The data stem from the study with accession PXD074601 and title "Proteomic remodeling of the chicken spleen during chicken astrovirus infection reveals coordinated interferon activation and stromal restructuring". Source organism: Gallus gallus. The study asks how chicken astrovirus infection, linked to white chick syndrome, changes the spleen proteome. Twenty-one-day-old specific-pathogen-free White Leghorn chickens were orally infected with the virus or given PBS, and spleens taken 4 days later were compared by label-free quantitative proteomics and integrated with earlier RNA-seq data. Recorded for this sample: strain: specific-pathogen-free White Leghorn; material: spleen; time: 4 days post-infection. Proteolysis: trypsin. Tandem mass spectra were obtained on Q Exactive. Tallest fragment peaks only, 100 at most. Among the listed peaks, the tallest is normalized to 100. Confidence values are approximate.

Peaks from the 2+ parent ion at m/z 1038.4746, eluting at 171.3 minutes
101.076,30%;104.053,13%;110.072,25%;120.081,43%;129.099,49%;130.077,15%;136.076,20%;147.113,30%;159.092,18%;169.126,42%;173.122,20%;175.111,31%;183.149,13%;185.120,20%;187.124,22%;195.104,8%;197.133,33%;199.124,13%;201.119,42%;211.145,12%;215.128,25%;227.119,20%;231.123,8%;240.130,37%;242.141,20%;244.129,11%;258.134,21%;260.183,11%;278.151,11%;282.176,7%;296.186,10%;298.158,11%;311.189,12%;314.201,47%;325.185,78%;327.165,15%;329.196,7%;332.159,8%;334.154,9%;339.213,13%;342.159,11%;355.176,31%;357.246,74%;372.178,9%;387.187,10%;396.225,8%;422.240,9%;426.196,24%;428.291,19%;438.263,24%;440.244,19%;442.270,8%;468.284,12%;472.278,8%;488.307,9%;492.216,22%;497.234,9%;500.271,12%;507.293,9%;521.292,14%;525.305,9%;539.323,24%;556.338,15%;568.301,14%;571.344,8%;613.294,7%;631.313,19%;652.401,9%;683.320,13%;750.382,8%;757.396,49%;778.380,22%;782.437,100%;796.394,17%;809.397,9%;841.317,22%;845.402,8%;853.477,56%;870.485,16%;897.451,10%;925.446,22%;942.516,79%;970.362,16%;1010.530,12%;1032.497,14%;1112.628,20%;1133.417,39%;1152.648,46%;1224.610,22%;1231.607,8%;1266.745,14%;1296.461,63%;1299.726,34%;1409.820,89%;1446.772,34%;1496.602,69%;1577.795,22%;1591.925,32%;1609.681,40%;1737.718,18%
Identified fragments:
y7 841.32
y8 970.36
y9 1133.42
y12 1496.60
y13 1609.68
y14 1737.72
b3 240.13
Y immonium 136.08
Peptide call: AAPVQLSLYYESLC[Methylthio]PAC[Methylthio]R (prob. 85%)
Formula: C90H142N22O26S4 | Calculated monoisotopic mass: 2074.9348 Da | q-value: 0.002 | Measured neutral mass: 2074.935 Da | Peptide ends: one end was not made by the enzyme | Order not fixed by the main ion series: A1-P3, S7-Y9, S12-R18